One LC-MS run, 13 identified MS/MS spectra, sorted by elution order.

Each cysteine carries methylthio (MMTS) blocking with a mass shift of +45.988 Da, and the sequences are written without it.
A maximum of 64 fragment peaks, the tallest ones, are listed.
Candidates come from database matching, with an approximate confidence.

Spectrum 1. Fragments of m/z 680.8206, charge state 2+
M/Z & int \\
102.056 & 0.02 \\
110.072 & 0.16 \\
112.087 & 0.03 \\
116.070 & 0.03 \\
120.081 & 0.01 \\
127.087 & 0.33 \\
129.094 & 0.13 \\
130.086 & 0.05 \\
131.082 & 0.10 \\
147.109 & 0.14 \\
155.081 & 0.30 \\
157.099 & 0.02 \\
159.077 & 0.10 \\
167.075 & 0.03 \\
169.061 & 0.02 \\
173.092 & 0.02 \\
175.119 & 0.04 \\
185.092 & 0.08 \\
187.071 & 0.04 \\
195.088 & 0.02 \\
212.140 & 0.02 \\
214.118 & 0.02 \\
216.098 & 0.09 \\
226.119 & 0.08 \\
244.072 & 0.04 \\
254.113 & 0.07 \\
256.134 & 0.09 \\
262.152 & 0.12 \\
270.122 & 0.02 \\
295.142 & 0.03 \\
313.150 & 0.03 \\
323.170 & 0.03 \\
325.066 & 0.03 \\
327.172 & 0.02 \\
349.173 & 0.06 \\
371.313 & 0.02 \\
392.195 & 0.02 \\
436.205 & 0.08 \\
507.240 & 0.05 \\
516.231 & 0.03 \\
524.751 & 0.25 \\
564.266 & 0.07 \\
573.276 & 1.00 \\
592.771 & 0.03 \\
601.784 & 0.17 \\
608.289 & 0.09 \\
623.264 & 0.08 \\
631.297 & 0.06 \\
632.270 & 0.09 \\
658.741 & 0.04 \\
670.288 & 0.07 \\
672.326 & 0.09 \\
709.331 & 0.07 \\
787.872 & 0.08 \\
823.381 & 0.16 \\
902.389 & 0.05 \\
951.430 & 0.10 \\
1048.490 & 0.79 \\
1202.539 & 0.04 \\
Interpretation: SAGPPQNTTASSDK, 0.99
Calculated mass: 1359.6266 Da
Mass error: +0.0 ppm
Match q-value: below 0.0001
Labelled peaks:
int(GP-CO)	127.087
y1-NH3	130.086
a2	131.082
int(GP)	155.081
b2	159.077
int(TA)	173.092
b3	216.098
int(PQ)	226.119
b4-H2O	295.142
b4	313.150
int(PPQ)	323.170
y3	349.173
b5-H2O	392.195
y4	436.205
y5	507.240
y10-NH3++	516.231
y10++	524.751
y11-H2O++	564.266
y11++	573.276
y12++	601.784
y6	608.289
y7	709.331
y8	823.381
y9	951.430
y10	1048.490

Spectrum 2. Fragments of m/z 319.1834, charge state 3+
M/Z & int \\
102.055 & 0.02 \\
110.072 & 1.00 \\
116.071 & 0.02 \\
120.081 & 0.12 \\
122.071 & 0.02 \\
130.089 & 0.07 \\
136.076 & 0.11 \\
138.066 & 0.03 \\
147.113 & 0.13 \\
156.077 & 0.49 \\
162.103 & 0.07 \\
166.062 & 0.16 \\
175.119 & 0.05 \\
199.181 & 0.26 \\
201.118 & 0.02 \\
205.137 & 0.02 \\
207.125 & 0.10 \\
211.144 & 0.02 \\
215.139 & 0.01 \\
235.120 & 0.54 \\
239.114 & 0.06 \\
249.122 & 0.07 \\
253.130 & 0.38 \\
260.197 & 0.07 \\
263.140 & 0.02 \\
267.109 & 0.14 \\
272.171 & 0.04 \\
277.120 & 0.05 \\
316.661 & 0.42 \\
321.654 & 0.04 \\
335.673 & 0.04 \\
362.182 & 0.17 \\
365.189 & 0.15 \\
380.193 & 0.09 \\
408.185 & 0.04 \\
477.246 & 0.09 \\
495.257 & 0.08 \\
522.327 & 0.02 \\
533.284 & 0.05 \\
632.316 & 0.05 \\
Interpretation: LIPHELPH, 0.99
Calculated mass: 954.5287 Da
Mass error: -0.3 ppm
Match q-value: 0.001
Taxon: Gallus gallus
Labelled peaks:
imm. E	102.055
imm. H	110.072
y1-H2O	138.066
y1	156.077
a2	199.181
int(IP)	211.144
y2-H2O	235.120
int(HE-CO)	239.114
y2	253.130
int(HE)	267.109
y5++	316.661
int(HEL-H2O)	362.182
y6++	365.189
int(HEL)	380.193
y4-H2O	477.246
y4	495.257
y5	632.316

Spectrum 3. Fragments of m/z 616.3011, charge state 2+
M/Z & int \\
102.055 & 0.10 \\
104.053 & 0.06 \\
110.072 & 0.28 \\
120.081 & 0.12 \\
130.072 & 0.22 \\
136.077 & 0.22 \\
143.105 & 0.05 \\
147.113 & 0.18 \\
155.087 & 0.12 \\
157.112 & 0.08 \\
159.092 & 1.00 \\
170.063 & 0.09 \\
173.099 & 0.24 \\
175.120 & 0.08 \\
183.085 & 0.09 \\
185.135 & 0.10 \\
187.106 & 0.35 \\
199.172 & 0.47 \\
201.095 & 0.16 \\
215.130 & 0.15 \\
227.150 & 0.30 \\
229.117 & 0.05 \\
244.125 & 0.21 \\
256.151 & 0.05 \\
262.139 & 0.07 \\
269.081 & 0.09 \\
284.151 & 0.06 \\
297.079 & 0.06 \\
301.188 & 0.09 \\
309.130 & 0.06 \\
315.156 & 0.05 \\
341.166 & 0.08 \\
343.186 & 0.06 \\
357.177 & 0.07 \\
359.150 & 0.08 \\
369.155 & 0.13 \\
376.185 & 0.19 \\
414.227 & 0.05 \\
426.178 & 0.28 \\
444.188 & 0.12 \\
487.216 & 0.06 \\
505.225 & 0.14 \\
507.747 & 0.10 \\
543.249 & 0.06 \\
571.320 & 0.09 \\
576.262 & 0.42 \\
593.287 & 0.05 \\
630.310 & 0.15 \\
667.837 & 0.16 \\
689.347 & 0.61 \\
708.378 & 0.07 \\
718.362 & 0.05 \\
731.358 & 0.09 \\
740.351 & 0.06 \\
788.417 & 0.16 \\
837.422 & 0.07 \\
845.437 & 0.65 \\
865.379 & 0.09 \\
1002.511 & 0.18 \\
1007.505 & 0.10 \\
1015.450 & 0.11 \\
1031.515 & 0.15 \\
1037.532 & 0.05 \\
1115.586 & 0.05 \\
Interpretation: EAWGVIAENDK, 0.99
Calculated mass: 1230.5881 Da
Mass error: -0.3 ppm
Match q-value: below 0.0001
Taxon: Gallus gallus
Labelled peaks:
a1	102.055
y1	147.113
imm. W	159.092
y2	262.139
b3-H2O	369.155
y3	376.185
b4-H2O	426.178
b4	444.188
y4-H2O	487.216
y4	505.225
y9-NH3++	507.747
y5	576.262
y6	689.347
y7	788.417
y8	845.437
y9	1031.515

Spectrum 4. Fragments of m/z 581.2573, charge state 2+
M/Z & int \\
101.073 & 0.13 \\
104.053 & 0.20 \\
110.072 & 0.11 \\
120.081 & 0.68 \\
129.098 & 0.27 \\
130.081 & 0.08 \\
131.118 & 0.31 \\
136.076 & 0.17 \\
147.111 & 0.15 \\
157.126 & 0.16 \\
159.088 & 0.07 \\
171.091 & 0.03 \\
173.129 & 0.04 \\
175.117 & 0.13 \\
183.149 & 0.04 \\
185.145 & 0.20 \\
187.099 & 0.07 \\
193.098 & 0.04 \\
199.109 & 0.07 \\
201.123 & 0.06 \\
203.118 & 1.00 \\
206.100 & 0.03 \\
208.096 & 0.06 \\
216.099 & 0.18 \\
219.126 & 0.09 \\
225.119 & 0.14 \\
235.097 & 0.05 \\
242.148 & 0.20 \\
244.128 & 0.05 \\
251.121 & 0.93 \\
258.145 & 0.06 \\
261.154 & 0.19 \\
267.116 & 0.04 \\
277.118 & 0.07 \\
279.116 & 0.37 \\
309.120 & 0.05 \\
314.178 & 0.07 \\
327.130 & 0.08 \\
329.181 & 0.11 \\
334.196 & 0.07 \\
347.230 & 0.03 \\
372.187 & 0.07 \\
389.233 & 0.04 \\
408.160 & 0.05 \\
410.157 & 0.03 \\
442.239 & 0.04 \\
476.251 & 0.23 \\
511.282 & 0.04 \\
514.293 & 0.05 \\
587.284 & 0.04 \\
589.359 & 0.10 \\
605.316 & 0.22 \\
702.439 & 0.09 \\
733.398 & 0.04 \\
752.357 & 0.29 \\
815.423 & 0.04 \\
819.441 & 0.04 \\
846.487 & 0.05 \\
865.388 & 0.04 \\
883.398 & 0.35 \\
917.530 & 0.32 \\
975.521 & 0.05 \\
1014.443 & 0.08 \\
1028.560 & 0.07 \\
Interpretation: FMMFESQNK, 0.99
Calculated mass: 1160.4995 Da
Mass error: +0.5 ppm
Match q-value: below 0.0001
Labelled peaks:
imm. M	104.053
imm. F	120.081
y1	147.111
y2-NH3	244.128
a2	251.121
y2	261.154
b2	279.116
y3-NH3	372.187
int(MFE)	408.160
b3	410.157
y4	476.251
y5-H2O	587.284
y6	752.357
y7-H2O	865.388
y7	883.398
y8	1014.443

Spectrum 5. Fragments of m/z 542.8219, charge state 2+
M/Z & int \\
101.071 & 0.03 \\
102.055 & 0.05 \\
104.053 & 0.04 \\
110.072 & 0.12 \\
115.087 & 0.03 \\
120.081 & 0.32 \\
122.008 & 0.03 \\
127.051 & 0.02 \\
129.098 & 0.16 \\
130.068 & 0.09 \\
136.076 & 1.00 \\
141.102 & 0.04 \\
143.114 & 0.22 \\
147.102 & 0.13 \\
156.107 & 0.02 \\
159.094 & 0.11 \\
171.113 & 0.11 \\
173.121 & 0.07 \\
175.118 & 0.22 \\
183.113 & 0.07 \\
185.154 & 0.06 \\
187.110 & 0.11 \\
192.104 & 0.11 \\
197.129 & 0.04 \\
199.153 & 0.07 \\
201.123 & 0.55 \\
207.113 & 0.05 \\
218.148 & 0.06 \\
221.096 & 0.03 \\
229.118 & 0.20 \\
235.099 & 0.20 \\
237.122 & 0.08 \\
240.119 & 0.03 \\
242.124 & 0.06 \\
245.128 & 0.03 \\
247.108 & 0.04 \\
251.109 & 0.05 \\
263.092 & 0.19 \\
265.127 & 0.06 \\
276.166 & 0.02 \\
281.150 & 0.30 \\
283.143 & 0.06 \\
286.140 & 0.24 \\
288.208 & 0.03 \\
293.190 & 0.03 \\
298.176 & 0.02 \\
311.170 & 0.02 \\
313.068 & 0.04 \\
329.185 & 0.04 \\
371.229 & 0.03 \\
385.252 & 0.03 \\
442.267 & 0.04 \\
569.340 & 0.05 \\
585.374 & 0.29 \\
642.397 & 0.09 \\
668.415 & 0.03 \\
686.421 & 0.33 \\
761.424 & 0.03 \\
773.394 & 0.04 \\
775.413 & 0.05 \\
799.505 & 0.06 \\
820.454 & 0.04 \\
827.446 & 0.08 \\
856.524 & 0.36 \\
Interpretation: DLGITPTVIR, 0.99
Calculated mass: 1083.6288 Da
Mass error: +0.4 ppm
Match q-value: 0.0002
Taxon: Gallus gallus
Labelled peaks:
y1	175.118
a2	201.123
b2	229.118
b3	286.140
y5++	293.190
int(PTV)	298.176
y5	585.374
y6-H2O	668.415
y6	686.421
y7	799.505
y8	856.524

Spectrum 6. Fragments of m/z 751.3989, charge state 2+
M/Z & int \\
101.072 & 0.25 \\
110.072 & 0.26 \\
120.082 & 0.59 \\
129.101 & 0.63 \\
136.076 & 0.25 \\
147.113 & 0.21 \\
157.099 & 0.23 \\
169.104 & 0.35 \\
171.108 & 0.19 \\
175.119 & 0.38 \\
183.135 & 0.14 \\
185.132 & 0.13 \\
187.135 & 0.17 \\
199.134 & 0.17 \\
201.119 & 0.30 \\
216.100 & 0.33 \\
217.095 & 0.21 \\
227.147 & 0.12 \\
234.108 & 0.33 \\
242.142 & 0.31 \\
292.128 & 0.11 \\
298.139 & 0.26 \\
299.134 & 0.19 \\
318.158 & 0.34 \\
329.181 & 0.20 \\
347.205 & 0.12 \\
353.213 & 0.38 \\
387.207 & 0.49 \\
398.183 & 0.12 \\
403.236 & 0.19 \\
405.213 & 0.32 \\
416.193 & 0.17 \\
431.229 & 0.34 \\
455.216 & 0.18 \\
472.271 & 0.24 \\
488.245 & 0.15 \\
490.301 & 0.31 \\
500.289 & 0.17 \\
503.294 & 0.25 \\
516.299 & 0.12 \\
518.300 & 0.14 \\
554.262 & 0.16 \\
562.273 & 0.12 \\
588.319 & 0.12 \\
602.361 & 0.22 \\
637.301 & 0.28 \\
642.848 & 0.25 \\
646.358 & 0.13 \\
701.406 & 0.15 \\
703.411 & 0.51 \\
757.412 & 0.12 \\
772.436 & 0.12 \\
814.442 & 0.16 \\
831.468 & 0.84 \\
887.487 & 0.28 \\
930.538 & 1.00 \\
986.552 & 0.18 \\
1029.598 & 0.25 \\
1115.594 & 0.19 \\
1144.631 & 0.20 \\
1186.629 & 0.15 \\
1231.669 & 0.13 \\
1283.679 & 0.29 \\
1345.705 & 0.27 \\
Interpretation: GVGGSDVVQTVTGGLR, 0.99
Calculated mass: 1500.7896 Da
Mass error: -4.2 ppm
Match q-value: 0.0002
Taxon: Gallus gallus
Labelled peaks:
imm. Q	101.072
a2	129.101
b2	157.099
y1	175.119
int(VQT)	329.181
y5	503.294
b7-H2O	554.262
y6	602.361
y7	703.411
y8-NH3	814.442
y8	831.468
y9	930.538
y10	1029.598
y11	1144.631
y12	1231.669
y14	1345.705

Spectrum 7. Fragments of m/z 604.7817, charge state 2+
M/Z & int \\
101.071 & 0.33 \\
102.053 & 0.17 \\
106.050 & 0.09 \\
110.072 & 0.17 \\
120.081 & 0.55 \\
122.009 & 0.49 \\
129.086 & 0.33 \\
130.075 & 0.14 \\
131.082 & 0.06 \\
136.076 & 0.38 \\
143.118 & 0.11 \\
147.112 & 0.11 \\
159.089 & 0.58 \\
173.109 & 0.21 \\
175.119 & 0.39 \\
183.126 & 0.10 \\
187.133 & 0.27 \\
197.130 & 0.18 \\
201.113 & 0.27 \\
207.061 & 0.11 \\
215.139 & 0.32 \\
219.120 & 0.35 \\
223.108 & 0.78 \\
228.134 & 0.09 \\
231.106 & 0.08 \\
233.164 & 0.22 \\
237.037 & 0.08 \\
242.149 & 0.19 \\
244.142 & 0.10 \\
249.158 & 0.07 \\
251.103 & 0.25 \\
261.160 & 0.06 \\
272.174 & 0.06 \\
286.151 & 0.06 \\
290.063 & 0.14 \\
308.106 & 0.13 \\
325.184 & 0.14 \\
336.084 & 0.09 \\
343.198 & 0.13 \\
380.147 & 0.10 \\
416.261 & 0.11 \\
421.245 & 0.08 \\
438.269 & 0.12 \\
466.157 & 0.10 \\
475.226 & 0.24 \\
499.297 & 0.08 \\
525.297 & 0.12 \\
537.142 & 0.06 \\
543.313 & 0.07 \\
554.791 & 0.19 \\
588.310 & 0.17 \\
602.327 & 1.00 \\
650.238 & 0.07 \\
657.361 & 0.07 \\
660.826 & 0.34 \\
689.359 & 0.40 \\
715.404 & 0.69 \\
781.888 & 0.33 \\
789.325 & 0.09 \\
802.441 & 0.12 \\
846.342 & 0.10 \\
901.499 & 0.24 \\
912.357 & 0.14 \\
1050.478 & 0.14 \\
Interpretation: ASCWLGELQR, 0.99
Calculated mass: 1207.5478 Da
Mass error: +0.9 ppm
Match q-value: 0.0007
Taxon: Gallus gallus
Labelled peaks:
imm. Q	101.071
imm. E	102.053
a2	131.082
imm. W	159.089
y1	175.119
y2-NH3	286.151
b3-H2O	290.063
y3	416.261
y5	602.327
y6	715.404
y7	901.499
y8	1050.478

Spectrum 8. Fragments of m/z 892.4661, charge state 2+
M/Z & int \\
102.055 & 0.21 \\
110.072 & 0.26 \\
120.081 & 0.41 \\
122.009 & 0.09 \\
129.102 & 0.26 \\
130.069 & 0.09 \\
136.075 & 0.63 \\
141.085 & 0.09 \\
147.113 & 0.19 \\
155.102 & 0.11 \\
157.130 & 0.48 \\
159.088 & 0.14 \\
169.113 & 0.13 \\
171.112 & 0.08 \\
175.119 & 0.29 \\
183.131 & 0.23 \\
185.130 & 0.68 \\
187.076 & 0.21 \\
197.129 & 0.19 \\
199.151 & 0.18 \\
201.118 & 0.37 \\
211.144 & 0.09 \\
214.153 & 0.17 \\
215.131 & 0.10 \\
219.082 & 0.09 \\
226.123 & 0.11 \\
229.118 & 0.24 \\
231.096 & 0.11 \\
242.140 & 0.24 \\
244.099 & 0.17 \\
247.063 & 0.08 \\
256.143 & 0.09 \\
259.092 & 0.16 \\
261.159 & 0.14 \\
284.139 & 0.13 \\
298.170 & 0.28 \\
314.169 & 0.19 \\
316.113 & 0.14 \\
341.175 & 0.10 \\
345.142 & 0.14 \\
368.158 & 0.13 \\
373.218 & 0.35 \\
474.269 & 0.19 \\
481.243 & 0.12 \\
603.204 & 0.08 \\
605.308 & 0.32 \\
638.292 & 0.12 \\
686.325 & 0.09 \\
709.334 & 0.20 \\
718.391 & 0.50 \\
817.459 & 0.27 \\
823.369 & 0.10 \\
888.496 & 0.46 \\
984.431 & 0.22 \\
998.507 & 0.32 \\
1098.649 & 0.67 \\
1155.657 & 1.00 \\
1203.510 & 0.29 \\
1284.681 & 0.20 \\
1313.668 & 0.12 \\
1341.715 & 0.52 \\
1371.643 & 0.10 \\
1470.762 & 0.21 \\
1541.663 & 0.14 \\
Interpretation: ALEEGEGPIAVIMTPTR, 0.99
Calculated mass: 1782.9186 Da
Mass error: -0.5 ppm
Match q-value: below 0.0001
Taxon: Gallus gallus
Labelled peaks:
imm. E	102.055
y1	175.119
b2	185.130
b3	314.169
int(EEG)	316.113
y3	373.218
y4	474.269
y5	605.308
y6	718.391
y7	817.459
y8	888.496
y10	1098.649
y11	1155.657
y12	1284.681
y13	1341.715
y14	1470.762

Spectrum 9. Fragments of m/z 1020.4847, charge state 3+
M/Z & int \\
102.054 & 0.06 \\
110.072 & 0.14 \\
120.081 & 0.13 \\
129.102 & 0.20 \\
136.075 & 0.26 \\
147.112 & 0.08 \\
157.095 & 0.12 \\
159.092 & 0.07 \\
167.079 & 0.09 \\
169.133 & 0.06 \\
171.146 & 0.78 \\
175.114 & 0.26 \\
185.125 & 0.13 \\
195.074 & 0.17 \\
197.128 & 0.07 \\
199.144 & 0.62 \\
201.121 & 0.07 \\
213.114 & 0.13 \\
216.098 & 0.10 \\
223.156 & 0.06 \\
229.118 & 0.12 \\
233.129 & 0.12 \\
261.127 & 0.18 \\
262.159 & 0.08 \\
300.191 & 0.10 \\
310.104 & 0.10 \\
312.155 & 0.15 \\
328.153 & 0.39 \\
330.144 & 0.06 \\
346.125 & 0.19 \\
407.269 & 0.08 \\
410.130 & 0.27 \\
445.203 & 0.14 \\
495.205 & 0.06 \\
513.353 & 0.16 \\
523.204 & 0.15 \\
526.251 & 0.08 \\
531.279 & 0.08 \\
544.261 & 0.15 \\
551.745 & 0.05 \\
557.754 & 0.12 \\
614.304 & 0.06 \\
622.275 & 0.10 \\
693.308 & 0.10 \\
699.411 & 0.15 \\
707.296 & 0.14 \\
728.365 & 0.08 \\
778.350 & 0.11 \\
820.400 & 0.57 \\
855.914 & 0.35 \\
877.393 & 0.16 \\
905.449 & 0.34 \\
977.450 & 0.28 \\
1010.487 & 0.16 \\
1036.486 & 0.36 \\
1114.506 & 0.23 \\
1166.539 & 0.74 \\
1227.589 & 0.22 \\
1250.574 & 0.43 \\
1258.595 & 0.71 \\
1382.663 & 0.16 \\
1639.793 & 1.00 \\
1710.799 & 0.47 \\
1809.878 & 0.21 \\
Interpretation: VVETDPSPYCIVAPDTVIHCEGEPIKR, 0.90
Calculated mass: 3058.4272 Da
Mass error: +1.6 ppm
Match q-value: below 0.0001
Labelled peaks:
imm. E	102.054
imm. H	110.072
imm. Y	136.075
a2	171.146
b2	199.144
int(TV)	201.121
int(VE)	229.118
a3	300.191
int(ETD)	346.125
int(PSPY)	445.203
y4	513.353
int(PYCI)	523.204
b5-H2O	526.251
b5	544.261
y9++	557.754
y10++	614.304
int(PYCIVA)	693.308
y6	699.411
y14++	820.400
y15++	855.914
y16++	905.449
y8	977.450
y18++	1036.486
y9	1114.506
y20++	1166.539
y10	1227.589
y22++	1258.595
y14	1639.793
y15	1710.799
y16	1809.878

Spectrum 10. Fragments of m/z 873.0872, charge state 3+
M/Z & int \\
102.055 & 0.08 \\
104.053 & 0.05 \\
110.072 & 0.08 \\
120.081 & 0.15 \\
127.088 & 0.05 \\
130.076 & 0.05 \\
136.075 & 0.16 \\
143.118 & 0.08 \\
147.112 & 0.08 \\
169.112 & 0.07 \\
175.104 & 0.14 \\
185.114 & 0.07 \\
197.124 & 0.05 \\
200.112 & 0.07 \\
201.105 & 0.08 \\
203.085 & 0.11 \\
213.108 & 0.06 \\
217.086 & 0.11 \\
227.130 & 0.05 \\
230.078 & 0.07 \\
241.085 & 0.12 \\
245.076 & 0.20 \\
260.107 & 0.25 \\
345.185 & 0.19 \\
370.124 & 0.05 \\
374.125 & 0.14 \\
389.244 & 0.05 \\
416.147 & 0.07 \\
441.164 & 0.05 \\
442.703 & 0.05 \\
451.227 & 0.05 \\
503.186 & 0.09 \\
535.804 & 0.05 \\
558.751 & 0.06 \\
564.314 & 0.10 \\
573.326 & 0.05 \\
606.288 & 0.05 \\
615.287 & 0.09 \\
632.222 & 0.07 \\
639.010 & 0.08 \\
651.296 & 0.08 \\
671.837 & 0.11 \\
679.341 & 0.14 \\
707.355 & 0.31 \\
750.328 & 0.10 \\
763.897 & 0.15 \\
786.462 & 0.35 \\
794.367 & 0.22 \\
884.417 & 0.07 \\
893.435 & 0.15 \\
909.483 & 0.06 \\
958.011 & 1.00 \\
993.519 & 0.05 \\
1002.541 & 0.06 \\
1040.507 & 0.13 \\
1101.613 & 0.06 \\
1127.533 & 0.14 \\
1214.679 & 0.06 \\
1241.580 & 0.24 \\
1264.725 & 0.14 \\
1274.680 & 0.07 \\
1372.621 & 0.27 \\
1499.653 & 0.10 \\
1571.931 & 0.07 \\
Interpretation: DEEEEAPPCPPIPSHGSILALLEK, 0.90
Calculated mass: 2616.2451 Da
Mass error: -2.1 ppm
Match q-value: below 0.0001
Taxon: Gallus gallus
Labelled peaks:
imm. E	102.055
imm. H	110.072
y1	147.112
a2	217.086
b2	245.076
b3	374.125
y3	389.244
int(PPCP)	441.164
int(PPCPPI)	651.296
y15++	786.462
y17++	909.483
y18++	958.011
y19++	993.519
y12	1264.725
y15	1571.931

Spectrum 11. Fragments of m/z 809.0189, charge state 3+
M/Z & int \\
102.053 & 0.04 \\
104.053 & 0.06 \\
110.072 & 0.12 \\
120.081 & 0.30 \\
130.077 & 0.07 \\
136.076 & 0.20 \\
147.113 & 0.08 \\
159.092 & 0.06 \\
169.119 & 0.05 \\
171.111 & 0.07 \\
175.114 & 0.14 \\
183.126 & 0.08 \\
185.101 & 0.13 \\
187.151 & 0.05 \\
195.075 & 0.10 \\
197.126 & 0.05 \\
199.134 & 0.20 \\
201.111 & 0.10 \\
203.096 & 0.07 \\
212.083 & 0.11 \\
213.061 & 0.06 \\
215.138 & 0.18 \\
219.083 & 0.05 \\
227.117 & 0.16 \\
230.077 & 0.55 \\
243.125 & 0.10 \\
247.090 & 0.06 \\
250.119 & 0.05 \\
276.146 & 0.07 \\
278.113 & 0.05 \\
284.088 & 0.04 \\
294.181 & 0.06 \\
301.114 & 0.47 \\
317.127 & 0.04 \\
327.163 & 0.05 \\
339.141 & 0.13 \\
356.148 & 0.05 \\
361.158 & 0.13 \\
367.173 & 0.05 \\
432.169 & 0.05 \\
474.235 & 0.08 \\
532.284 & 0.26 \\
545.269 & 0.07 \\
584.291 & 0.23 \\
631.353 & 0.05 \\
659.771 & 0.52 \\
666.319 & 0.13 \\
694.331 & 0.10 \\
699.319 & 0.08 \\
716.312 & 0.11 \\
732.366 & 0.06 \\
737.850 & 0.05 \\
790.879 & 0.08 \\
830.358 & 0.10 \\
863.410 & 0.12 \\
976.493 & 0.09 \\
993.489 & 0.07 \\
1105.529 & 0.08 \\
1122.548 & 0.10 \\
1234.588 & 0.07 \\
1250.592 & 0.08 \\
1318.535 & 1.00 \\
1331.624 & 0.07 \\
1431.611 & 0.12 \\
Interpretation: DNAMANYTLIPCEIMDHSQGR, 0.90
Calculated mass: 2424.0331 Da
Mass error: +0.7 ppm
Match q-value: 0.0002
Taxon: Gallus gallus
Labelled peaks:
imm. M	104.053
imm. H	110.072
imm. Y	136.076
int(TL)	215.138
b2	230.077
int(NY-CO)	250.119
int(NY)	278.113
b3-NH3	284.088
b3	301.114
int(NAM)	317.127
y5	584.291
y11++	659.771
y6	699.319
y12++	716.312
y7	830.358
y11	1318.535
y12	1431.611

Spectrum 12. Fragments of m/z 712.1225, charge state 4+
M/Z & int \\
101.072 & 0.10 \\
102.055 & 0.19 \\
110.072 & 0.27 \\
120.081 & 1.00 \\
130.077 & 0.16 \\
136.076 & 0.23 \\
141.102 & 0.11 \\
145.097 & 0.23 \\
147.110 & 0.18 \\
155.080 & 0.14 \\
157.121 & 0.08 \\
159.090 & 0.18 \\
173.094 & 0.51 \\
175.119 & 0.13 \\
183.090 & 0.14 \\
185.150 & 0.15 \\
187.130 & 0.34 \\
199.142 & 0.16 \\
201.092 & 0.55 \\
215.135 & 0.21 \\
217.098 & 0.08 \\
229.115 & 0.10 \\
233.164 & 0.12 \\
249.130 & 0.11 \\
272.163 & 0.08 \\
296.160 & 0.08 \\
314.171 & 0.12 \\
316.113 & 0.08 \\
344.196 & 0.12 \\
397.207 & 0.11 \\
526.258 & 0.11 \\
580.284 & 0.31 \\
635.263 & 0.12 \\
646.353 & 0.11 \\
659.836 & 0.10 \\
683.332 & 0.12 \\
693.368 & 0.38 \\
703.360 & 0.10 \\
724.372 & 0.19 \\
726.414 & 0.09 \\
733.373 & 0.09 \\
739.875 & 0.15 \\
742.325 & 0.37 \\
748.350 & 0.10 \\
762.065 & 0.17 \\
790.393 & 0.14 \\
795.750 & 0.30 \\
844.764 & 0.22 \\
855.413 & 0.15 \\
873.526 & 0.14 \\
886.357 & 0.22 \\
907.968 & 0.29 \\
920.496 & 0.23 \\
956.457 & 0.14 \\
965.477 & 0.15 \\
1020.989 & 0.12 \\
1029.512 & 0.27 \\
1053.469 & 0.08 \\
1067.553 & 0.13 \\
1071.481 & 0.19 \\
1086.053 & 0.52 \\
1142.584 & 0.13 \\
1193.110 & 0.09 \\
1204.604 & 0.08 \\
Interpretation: EALFTILQDLRPEDHFNIIGFSNR, 0.99
Calculated mass: 2844.4559 Da
Mass error: +1.8 ppm
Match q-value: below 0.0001
Taxon: Gallus gallus
Labelled peaks:
imm. Q	101.072
a1	102.055
imm. H	110.072
imm. F	120.081
a2	173.094
y1	175.119
b3-H2O	296.160
b3	314.171
y5	580.284
y6	693.368
y18+++	724.372
y19+++	762.065
y20+++	795.750
y21+++	844.764
y15++	907.968
y8	920.496
y16++	965.477
y17-NH3++	1020.989
y17++	1029.512
y9	1067.553
y18++	1086.053
y20++	1193.110
Further peaks fit a co-eluting peptide: TAFDEAIAELDTLSEESYK/3 at m/z 711.34, with y3 397.207, b6 635.263, y6 742.325, b7 748.350, y7 855.413, y8 956.457, y9 1071.481

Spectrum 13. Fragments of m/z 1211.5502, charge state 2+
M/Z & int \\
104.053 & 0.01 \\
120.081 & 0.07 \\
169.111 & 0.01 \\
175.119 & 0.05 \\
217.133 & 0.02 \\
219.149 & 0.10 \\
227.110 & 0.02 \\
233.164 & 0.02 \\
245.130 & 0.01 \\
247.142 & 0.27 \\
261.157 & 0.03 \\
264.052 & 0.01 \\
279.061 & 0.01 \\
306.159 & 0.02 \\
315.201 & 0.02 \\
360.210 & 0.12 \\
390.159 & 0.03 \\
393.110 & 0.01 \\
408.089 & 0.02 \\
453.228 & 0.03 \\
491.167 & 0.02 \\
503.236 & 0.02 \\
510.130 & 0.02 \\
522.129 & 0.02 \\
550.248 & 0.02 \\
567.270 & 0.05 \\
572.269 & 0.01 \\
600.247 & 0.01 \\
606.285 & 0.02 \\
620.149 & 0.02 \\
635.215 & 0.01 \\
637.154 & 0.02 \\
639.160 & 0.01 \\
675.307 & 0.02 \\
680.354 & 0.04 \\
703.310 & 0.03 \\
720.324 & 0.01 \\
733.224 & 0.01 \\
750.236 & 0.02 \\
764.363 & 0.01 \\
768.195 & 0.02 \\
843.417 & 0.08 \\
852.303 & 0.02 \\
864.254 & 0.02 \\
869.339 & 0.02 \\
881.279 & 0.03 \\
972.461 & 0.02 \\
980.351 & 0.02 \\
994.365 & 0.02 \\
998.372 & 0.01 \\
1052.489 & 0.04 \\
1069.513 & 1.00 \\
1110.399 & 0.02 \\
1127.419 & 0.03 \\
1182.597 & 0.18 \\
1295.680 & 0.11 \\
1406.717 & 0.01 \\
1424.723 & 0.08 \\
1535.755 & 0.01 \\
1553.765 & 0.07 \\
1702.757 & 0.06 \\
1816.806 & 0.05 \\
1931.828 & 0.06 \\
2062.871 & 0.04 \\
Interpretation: VFIMDNCEELIPEYLNFMR, 0.99
Calculated mass: 2421.0877 Da
Mass error: -0.8 ppm
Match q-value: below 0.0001
Taxon: Gallus gallus
Labelled peaks:
imm. M	104.053
imm. F	120.081
y1	175.119
a2	219.149
int(IM)	245.130
b2	247.142
y2	306.159
int(CEE)	408.089
y3	453.228
int(NCEE)	522.129
y4-NH3	550.248
y4	567.270
y5	680.354
b6-NH3	703.310
int(PEYLNF)	764.363
y6	843.417
b7-NH3	852.303
b7	869.339
y7	972.461
b8	998.372
y8-NH3	1052.489
y8	1069.513
b9-NH3	1110.399
b9	1127.419
y9	1182.597
y10	1295.680
y11-H2O	1406.717
y11	1424.723
y12-H2O	1535.755
y12	1553.765
y13	1702.757
y14	1816.806
y15	1931.828
y16	2062.871

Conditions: Material from Gallus gallus was analysed. The study asks how chicken astrovirus infection, linked to white chick syndrome, changes the spleen proteome. Twenty-one-day-old specific-pathogen-free White Leghorn chickens were orally infected with the virus or given PBS, and spleens taken 4 days later were compared by label-free quantitative proteomics and integrated with earlier RNA-seq data. Sample details: strain: specific-pathogen-free White Leghorn; material: spleen; time: 4 days post-infection. Digestion protease: trypsin. Note that the instrument was Q Exactive.